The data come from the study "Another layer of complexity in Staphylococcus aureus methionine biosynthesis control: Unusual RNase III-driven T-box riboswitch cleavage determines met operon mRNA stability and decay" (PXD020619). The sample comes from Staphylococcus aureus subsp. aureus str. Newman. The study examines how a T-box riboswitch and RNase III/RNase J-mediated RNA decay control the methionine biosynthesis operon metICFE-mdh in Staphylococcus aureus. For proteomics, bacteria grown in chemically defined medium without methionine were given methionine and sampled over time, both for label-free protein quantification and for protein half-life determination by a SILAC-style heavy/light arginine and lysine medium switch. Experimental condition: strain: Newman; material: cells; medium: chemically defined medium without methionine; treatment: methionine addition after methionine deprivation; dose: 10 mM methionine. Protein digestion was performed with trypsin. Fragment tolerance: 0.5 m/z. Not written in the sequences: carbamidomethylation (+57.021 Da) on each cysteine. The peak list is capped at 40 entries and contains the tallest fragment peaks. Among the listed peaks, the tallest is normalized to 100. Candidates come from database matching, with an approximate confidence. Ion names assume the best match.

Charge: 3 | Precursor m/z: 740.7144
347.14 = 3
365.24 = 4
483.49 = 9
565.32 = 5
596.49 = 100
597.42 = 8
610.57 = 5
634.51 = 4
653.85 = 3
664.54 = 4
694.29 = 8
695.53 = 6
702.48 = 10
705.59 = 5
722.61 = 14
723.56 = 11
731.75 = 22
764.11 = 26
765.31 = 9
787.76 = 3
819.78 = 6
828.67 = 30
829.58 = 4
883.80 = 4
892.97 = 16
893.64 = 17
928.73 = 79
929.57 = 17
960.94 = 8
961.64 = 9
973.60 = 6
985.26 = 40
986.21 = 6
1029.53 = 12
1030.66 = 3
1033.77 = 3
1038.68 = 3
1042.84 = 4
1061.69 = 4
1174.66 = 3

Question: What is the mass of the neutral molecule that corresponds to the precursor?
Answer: 2219.121 Da [(m/z − 1.00728) × 3].

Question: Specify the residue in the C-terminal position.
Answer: Arginine, symbol R.

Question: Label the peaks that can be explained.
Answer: 483.49 y8^2 | 596.49 y10^2 +PE | 653.85 y11^2 +D | 764.11 y13^2 +GY | 828.67 y14^2 +E | 892.97 y15^2 +E | 928.73 y16^2 +A | 985.26 y17^2 +I | 702.48 y18^3 +K[Label:13C(6)15N(2)] | 365.24 b3 +DK[Label:13C(6)15N(2)]I | 565.32 b5 +AE | 694.29 b6 +E | 1029.53 b9 +GYD | 1174.66 y10-NH3 | 347.14 b3-H2O | 1030.66 b9+i

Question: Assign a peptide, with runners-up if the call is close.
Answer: DK[Label:13C(6)15N(2)]IAEEGYDPEYGAR[Label:13C(6)15N(4)]PLIR[Label:13C(6)15N(4)]
Confidence: firm
Runners-up: none

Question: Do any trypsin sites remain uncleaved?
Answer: None.

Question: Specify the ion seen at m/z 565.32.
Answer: Peak at m/z 565.32, assigned b5: the first 5 residues (DKIAE), charge 1+.

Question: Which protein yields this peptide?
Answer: ATP-dependent Clp protease ATP-binding subunit ClpC (clpC, Q99W78), residues 749 to 767.

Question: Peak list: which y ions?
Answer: y8, y10, y11, y13, y14, y15, y16, y17 and y18.